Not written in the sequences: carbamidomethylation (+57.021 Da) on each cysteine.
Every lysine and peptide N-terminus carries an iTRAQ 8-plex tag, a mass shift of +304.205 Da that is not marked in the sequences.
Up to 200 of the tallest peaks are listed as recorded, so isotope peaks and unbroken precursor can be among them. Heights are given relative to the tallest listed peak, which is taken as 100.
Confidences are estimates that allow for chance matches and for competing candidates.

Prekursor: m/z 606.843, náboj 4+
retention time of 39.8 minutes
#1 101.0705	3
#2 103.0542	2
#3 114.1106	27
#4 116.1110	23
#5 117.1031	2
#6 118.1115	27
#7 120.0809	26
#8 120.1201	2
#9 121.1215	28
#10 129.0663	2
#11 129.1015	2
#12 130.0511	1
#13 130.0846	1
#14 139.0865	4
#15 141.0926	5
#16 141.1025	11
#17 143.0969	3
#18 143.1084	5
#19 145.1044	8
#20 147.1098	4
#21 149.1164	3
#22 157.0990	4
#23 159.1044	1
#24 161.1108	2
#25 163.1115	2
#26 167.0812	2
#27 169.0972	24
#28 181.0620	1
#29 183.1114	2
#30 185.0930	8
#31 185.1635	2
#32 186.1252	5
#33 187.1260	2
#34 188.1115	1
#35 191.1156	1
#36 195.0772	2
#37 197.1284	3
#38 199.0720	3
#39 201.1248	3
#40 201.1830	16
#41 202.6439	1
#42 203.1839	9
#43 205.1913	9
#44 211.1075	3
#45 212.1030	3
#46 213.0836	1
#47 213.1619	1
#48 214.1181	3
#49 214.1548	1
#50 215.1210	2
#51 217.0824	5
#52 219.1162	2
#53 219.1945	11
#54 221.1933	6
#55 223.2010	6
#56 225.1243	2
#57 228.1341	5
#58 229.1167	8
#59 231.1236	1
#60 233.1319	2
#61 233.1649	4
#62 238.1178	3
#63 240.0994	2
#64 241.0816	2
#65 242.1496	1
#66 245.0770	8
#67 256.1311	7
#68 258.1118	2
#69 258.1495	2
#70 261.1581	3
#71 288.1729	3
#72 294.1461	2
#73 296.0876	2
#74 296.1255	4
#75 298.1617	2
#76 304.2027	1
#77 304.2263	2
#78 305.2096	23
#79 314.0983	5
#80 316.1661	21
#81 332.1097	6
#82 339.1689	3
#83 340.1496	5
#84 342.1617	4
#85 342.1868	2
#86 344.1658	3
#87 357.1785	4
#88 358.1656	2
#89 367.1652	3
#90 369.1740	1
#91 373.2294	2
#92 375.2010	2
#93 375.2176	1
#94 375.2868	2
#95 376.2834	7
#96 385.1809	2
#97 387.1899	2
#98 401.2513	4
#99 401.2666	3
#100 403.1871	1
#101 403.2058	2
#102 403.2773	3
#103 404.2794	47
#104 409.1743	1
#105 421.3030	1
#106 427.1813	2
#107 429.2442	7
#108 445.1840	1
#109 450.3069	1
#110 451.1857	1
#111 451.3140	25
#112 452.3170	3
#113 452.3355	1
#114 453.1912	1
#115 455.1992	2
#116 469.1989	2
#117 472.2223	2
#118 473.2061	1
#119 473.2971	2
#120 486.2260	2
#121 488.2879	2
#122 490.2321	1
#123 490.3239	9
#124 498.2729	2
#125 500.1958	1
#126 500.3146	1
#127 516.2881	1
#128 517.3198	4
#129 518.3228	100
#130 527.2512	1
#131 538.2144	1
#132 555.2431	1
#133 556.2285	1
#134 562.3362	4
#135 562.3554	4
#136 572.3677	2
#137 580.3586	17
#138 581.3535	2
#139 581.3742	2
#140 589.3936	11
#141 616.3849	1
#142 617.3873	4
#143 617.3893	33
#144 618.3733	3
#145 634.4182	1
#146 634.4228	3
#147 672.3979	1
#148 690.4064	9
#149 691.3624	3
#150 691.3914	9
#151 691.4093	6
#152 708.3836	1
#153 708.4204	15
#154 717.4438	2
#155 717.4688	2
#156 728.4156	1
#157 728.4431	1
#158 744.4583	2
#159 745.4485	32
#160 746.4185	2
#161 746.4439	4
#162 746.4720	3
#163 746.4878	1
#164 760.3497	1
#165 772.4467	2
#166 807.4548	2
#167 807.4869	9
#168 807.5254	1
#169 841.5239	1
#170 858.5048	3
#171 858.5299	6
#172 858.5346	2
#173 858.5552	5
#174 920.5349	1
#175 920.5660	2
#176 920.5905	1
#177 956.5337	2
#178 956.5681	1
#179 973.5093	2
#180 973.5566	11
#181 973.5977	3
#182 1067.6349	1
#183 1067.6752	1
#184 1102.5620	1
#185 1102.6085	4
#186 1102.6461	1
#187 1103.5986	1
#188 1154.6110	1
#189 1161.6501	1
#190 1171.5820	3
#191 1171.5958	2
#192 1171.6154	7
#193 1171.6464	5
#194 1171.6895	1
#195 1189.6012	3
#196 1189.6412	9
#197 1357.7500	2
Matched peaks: [(101.07, "imm(Q)"), (114.11, "reporter ion"), (116.11, "reporter ion"), (117.10, "reporter ion"), (118.11, "reporter ion"), (120.12, "reporter ion"), (121.12, "reporter ion"), (141.10, "PA-CO internal"), (167.08, "SP-H2O internal"), (169.10, "PA internal"), (185.09, "SP internal"), (186.13, "NV-CO internal"), (199.07, "ES-H2O internal"), (201.12, "LD-CO internal"), (214.12, "NV internal"), (214.15, "QL-CO internal"), (217.08, "ES internal"), (228.13, "VQ internal"), (229.12, "LD internal"), (233.16, "FL-CO internal"), (238.12, "SPA-H2O internal"), (242.15, "QL internal"), (245.08, "DE internal"), (256.13, "SPA internal"), (261.16, "FL internal"), (305.21, "cleaved tag"), (314.10, "DES-H2O internal"), (316.17, "PAF internal"), (332.11, "DES internal"), (357.18, "QLD internal"), (376.28, "a1"), (404.28, "b1"), (451.31, "y1"), (452.32, "y1 M+1"), (488.29, "FLVQ internal"), (490.32, "a2"), (500.31, "b2-H2O"), (518.32, "b2"), (562.36, "y2-H2O"), (580.36, "y2"), (589.39, "a3"), (617.39, "b3"), (618.37, "y8²⁺"), (690.41, "y3-H2O"), (691.39, "y3-NH3"), (691.41, "y3-H2O M+1"), (708.42, "y3"), (728.42, "b4-NH3"), (745.45, "b4"), (807.49, "y4"), (858.53, "b5"), (920.57, "y5"), (956.53, "b6-NH3"), (973.56, "b6"), (1067.63, "y6"), (1102.61, "b7"), (1171.62, "b8-H2O"), (1189.64, "b8"), (1357.75, "b10")]
Possible peptides:
  VNVQLDESPAFLVQEK (0.99)
PTMs: only the fixed ones | Molecular formula: C95[13C]14H178N26[15N]2O33 | Theoretical neutral mass: 2423.3521 Da | Protein: Alpha-2-macroglobulin (A2M, A0ABI7YCN6) | Position in protein: 816-831 | Order not fixed by the main ion series: P9-A10

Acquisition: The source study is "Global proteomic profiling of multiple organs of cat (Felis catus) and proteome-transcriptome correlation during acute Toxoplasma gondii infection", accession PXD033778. Sample origin: Felis catus. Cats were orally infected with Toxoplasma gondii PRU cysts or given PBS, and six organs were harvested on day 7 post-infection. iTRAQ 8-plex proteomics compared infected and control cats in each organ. Experimental condition: time: 7 days post-infection. The peptides result from digestion with trypsin. Measured on TripleTOF 5600.